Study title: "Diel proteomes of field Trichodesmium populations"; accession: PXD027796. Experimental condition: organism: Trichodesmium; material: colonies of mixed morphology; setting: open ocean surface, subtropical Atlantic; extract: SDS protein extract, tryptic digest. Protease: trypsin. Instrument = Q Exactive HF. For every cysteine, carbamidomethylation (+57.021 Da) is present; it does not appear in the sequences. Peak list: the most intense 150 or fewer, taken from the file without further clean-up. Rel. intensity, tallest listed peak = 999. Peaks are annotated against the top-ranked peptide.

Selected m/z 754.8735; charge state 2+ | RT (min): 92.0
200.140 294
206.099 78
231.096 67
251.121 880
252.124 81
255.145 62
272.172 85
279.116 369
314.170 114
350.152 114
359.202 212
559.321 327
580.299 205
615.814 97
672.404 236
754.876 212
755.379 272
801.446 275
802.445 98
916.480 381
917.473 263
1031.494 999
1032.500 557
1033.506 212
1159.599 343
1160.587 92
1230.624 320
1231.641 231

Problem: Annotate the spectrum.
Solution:
200.140: int AK
251.121: a(2)
252.124: a(2) 13C
255.145: y(2)-NH3
272.172: y(2)
279.116: b(2)
350.152: b(3)
359.202: y(3)
559.321: y(5)
580.299: y(10)++
615.814: y(11)++
672.404: y(6)
754.876: precursor++
755.379: precursor++ 13C
801.446: y(7)
802.445: y(7) 13C
916.480: y(8)
1031.494: y(9)
1032.500: y(9) 13C
1033.506: y(9) 13C2
1159.599: y(10)
1230.624: y(11)

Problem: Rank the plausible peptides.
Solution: MFAKDN(deam)EITVSPR - 99%

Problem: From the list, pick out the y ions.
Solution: y2, y3, y5, y6, y7, y8, y9, y10 and y11.

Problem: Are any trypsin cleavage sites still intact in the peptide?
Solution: 1 missed, following K4.